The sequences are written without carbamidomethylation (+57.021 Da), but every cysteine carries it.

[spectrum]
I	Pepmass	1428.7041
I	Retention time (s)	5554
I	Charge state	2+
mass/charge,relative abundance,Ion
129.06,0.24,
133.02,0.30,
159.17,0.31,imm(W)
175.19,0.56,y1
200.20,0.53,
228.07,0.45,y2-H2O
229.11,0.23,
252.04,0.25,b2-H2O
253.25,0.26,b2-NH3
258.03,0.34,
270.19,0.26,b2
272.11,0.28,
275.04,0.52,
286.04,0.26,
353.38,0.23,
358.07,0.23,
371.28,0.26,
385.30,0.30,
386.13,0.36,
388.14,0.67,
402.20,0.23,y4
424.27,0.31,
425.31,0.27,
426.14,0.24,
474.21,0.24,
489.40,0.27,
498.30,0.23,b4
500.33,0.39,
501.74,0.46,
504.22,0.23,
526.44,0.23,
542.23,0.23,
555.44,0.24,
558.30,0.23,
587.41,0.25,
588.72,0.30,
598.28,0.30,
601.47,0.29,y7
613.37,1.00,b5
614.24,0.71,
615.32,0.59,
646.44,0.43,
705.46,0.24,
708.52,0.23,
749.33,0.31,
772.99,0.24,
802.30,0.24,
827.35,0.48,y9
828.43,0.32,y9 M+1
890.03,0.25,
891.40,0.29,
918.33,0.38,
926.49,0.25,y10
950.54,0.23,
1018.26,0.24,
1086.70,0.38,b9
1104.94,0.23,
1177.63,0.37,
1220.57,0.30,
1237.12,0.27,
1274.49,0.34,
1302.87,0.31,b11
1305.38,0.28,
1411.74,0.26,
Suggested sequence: LRVEDTQEDTDEWSLLVPEAGAVGAR [90%]
Modified residues: none | Theoretical neutral mass: 2855.3937 Da | Matched intensity: 27% | Bonds covered: 10 of 25 | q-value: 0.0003 | Taxon: Mycolicibacterium smegmatis | Measured neutral mass: 2855.394 Da

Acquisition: The sample was taken from Mycolicibacterium smegmatis. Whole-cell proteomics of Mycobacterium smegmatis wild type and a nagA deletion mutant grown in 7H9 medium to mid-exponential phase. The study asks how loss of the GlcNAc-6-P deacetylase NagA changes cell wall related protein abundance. Experimental condition: material: whole cells; medium: Middlebrook 7H9; time: mid-exponential phase (OD600 0.8); genotype: nagA deletion mutant. Cleaved with trypsin. For these measurements the instrument was Orbitrap Fusion. Fragment m/z values are accurate only to about 0.5.